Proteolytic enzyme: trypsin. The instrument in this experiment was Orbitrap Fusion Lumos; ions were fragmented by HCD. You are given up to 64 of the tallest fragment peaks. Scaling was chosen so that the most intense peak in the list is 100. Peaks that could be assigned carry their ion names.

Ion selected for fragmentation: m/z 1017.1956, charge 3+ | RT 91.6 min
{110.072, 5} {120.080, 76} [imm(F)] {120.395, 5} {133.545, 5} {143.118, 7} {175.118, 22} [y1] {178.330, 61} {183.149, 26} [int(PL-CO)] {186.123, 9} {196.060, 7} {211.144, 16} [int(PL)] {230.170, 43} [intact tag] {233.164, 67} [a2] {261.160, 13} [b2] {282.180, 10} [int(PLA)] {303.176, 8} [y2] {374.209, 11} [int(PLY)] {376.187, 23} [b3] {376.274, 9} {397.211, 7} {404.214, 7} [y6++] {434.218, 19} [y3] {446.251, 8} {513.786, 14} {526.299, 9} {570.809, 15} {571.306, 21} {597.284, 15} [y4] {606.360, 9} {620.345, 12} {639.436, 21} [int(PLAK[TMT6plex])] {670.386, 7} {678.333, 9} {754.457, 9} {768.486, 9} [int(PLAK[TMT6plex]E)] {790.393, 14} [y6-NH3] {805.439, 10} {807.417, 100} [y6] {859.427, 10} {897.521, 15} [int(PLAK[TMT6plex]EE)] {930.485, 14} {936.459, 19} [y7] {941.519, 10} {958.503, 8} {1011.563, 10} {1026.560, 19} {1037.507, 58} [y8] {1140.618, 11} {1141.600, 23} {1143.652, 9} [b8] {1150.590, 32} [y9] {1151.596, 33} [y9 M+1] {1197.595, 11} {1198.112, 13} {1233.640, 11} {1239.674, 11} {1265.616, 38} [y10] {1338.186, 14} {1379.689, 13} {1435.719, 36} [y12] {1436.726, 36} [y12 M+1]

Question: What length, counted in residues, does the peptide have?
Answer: A total of 24 residues.

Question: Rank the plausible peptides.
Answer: FIDPLAK[TMT6plex]EEENVGIDITEPLYMQR
P(correct): 99%
Next best: nothing close

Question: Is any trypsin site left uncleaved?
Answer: Total missed: 1 (after K7).

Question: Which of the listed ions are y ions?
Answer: y1, y2, y3, y4, y6, y7, y8, y9, y10 and y12.

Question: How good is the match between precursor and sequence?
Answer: The calculated m/z is 1017.1966, so the error is -1.0 ppm.